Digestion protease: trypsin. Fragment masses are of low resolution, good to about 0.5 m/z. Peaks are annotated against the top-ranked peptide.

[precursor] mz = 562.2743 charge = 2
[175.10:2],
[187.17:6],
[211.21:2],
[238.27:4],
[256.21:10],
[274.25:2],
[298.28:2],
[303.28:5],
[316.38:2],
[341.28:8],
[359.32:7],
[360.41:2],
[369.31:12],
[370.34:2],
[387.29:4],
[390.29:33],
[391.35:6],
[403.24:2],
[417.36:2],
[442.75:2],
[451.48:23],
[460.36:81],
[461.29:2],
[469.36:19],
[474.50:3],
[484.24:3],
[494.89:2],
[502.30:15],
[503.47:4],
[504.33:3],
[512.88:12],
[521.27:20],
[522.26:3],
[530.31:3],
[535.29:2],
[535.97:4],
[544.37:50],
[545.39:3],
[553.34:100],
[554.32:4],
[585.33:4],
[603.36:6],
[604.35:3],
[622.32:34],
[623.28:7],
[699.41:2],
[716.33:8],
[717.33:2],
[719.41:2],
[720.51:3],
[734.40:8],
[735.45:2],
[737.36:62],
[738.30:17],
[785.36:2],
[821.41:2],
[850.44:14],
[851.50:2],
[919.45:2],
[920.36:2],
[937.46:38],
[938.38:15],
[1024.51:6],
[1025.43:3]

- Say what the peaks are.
  y_1 (175.10), y_2 (303.28), y_3 (390.29), y_4 (521.27), y_5 (622.32), y_6 (737.36), y_7 (850.44), y_8 (937.46), y_8^2 (469.36), y_9 (1024.51), y_9^2 (512.88), b_2 (187.17), b_4 (387.29), b_5 (502.30), b_6 (603.36), b_7 (734.40), b_8 (821.41), y_6-H2O (719.41), y_8-H2O (919.45), y_8-NH3 (920.36), y_8-H2O^2 (460.36), b_3-H2O (256.21), b_5-H2O (484.24), b_6-H2O (585.33), b_7-H2O (716.33), a_4 (359.32), b_4-H2O or y_6^2 (369.31), precursor-H2O^2 (553.34), y_3 13C (391.35), b_5 13C (503.47), y_4 13C (522.26), y_5 13C (623.28), b_7 13C (735.45), y_6 13C (738.30), y_7 13C (851.50), y_8 13C (938.38), y_9 13C (1025.43)

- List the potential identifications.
  VSSLDTMSQR (prob. 99%)